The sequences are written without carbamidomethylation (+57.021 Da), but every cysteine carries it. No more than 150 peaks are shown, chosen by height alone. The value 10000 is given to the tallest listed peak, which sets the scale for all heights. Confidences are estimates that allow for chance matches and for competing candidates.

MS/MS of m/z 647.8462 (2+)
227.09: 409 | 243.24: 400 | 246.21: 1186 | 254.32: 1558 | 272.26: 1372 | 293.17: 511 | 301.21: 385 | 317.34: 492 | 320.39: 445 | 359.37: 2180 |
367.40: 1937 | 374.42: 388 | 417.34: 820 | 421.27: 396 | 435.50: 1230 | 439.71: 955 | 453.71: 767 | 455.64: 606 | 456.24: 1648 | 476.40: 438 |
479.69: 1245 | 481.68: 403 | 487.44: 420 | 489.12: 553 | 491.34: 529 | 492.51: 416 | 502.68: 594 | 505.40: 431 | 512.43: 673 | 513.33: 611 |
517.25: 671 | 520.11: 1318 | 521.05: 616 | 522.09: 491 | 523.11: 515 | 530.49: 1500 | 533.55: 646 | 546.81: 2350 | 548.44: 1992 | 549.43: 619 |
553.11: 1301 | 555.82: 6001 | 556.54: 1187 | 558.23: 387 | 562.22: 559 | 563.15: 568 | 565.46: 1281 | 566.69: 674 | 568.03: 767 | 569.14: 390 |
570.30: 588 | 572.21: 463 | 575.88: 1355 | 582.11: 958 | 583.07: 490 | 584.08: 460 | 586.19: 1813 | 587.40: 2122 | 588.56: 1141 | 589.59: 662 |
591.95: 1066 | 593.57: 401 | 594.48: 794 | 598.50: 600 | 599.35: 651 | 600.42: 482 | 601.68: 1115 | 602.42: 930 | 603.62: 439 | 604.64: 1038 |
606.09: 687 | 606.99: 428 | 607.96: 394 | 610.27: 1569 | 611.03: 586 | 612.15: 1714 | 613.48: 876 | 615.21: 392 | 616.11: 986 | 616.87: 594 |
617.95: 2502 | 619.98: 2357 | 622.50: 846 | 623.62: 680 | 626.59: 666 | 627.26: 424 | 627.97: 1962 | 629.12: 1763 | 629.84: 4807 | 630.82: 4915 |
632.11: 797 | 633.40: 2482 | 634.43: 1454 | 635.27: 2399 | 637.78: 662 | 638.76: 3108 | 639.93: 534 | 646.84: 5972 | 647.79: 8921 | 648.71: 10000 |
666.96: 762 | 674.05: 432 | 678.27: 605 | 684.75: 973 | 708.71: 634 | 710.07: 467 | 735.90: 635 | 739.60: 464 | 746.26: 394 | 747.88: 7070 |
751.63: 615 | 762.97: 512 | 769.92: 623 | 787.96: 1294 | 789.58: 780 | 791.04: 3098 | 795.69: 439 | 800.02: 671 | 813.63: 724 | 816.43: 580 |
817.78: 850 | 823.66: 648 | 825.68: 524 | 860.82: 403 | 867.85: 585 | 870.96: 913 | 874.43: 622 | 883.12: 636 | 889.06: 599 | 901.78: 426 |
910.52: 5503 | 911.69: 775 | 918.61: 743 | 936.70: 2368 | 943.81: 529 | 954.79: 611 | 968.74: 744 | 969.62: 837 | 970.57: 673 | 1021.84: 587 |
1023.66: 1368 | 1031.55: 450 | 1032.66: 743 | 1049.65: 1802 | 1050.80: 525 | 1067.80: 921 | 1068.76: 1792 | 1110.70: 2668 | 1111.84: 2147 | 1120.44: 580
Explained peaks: 246.21 (y2), 359.37 (y3), 587.40 (y5), 374.42 (y6(2+)), 910.52 (y7), 1023.66 (y8), 1110.70 (y9), 555.82 (y9(2+)), 272.26 (b3), 548.44 (b5), 936.70 (b8), 1049.65 (b9), 254.32 (b3-18), 367.40 (b4-18), 1031.55 (b9-18), 638.76 (precursor-18(2+)), 549.43 (b5 M+1), 911.69 (y7 M+1), 1050.80 (b9 M+1), 1111.84 (y9 M+1)
Candidate: AISLYCDLIAR
Assignment confidence: high
PTMs: only the fixed ones | Chemical formula: C57H95N15O17S | Calculated monoisotopic mass: 1293.6751 Da | Mass error: +2.1 ppm | Explained intensity: 22% | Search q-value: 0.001 | Precursor neutral mass: 1293.678 Da | Order not shown by the fragments: A1-I2, D7-L8, A10-R11

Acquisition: Digestion of the proteins employed trypsin. Spectra from LTQ Orbitrap Elite. Fragments were measured at unit resolution, so match them within 0.5 m/z.